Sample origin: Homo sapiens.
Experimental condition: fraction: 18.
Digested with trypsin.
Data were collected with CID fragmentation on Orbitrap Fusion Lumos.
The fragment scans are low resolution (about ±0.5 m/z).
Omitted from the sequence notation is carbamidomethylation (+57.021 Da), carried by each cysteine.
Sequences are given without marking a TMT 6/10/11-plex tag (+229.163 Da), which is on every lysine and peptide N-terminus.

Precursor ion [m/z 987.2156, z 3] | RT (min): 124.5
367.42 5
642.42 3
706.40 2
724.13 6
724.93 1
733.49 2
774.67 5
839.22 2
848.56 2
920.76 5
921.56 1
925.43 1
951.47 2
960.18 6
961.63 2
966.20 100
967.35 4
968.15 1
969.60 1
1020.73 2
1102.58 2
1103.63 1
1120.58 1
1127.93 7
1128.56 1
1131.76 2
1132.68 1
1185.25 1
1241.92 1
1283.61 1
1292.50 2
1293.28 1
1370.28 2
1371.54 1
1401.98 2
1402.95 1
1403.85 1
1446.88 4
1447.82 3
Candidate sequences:
1) M(ox)TLDTLSIYETPSMGLLDKK | 0.99
Modified residues: oxidation on M1
Chemical formula: C123[13C]12H226N25[15N]3O40S2
Precursor error: -0.6 ppm
Intensity explained: 25%
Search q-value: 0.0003
Species: Homo sapiens
Neutral mass: 2958.625 Da
Peak assignments:
y2++ 367.42
y6 1131.76
y9 1446.88
y9++ 724.13
y10++ 774.67
y11++ 839.22
y12++ 920.76
y14++ 1020.73
y16++ 1127.93
b4 706.40
b9++ 642.42
y6 13C 1132.68
y9 13C 1447.82